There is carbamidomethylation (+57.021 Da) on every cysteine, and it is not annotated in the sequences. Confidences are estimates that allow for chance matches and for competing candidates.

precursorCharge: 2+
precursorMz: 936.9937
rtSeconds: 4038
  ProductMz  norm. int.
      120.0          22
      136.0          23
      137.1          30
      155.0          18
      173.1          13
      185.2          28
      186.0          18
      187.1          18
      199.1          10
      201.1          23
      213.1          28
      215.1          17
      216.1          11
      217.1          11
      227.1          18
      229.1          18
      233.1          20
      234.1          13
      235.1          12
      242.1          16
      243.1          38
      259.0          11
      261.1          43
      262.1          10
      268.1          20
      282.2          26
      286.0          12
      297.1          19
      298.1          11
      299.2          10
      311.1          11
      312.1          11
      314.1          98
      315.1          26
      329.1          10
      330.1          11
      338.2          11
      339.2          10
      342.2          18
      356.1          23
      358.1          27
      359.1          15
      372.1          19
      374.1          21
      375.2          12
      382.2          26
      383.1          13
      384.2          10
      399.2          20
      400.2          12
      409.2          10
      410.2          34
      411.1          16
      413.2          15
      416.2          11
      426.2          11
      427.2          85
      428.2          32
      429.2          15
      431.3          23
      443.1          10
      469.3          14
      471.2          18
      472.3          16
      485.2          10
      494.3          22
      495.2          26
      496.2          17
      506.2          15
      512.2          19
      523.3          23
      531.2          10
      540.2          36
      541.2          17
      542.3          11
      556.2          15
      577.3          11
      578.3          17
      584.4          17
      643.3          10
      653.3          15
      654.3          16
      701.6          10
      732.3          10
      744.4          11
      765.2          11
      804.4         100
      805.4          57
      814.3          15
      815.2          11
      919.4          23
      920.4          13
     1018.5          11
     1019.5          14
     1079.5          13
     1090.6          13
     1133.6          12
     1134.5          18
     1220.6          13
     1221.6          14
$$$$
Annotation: 155.0 (y1 +K[+8.0142]) | 268.1 (y2 +L) | 431.3 (y3 +Y) | 578.3 (y4 +F) | 804.4 (y6 +PE) | 919.4 (y7 +D) | 1018.5 (y8 +V) | 1133.6 (y9 +D) | 1220.6 (y10 +S) | 186.0 (b2 +AN) | 314.1 (b3 +Q) | 427.2 (b4 +L) | 540.2 (b5 +I) | 653.3 (b6 +L) | 137.1 (y1-H2O) | 413.2 (y3-H2O) | 297.1 (b3-NH3) | 409.2 (b4-H2O) | 410.2 (b4-NH3) | 523.3 (b5-NH3) | 286.0 (a3) | 399.2 (a4) | 120.0 (immonium F) | 136.0 (immonium Y) | 428.2 (b4 iso1) | 541.2 (b5 iso1) | 805.4 (y6 iso1) | 920.4 (y7 iso1)
Candidates:
  ANQLILSDVDPEFYLK[+8.0142], probability 0.99
Elemental formula: C80[13C]6H133N17[15N]2O27
Monoisotopic mass: 1871.9760 Da
Mass error: -1.7 ppm
Matched intensity: 42%
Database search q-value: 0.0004
Protein: DNA-directed RNA polymerase III subunit RPC2 (RET1, P22276)
Position in protein: 79-94
Order not shown by the fragments: A1-N2, P11-E12

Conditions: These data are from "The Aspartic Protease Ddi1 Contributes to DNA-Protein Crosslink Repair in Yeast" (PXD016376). organism=Saccharomyces cerevisiae. Chromatin pellets in 8 M urea, reduced/alkylated, Benzonase plus LysC then trypsin digestion, C18 desalting; 50 cm C18 nano-LC (nLC1000) on Orbitrap Fusion, HCD/EThcD fragmentation, ion-trap MS/MS, SILAC quantification. Sample details: material: chromatin fraction. Peptides were generated by digestion with trypsin. Setup: Orbitrap Fusion, HCD. Low-resolution MS/MS; allow 0.5 m/z on fragment masses.